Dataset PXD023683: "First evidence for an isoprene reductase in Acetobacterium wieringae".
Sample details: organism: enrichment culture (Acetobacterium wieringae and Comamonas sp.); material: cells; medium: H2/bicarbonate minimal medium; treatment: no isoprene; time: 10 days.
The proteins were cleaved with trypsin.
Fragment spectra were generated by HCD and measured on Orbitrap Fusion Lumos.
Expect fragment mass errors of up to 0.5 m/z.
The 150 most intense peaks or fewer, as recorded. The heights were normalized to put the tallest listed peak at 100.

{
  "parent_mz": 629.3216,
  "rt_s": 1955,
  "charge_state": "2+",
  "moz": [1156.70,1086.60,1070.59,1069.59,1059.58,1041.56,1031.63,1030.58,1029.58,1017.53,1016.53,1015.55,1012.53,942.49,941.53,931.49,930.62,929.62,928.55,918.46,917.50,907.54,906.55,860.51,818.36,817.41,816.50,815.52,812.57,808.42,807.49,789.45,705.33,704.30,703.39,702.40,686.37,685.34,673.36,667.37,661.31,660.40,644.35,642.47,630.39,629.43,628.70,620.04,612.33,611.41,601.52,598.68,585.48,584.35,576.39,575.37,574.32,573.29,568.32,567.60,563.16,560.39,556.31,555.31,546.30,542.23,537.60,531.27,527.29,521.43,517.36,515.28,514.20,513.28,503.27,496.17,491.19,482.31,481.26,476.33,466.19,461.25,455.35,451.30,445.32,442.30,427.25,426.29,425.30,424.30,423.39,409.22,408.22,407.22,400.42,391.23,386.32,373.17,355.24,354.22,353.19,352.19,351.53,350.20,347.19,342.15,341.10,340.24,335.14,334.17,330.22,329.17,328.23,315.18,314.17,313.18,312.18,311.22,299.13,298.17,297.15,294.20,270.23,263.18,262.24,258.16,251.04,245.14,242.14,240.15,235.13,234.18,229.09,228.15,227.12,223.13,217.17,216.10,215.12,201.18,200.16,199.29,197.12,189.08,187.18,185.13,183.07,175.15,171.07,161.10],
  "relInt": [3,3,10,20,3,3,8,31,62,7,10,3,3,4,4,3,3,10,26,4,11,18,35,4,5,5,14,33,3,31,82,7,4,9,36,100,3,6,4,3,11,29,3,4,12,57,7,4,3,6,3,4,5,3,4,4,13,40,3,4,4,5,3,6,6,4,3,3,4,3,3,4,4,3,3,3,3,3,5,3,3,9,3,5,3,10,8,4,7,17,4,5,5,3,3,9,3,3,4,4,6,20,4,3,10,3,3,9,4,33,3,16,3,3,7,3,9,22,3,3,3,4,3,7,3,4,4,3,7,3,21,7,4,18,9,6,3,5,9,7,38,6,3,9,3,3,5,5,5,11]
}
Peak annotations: y2 +SK at 234.18, y3 +I at 347.19, y4 +E at 476.33, y5 +P at 573.29, y6 +S at 660.40, y7 +F at 807.49, y8 +V at 906.55, y9 +Y at 1069.59, y10 +S at 1156.70, b2 +TS at 189.08, b3 +Y at 352.19, b4 +V at 451.30, b6 +FS at 685.34, y3-H2O at 329.17, y5-H2O at 555.31, y7-H2O at 789.45, b2-H2O at 171.07, b3-H2O at 334.17, b6-H2O at 667.37, a2 at 161.10, b3 13C at 353.19, y5 13C at 574.32, y6 13C at 661.31, b6 13C at 686.37, y7 13C at 808.42, y8 13C at 907.54, y9 13C at 1070.59
Interpretation: TSYVFSPEISK, probability 99%
Modifications: none; Elemental formula: C58H88N12O19; Monoisotopic mass: 1256.6289 Da; Cleavages seen: 9 of 10; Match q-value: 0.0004; Residues whose order the peaks leave open: S10-K11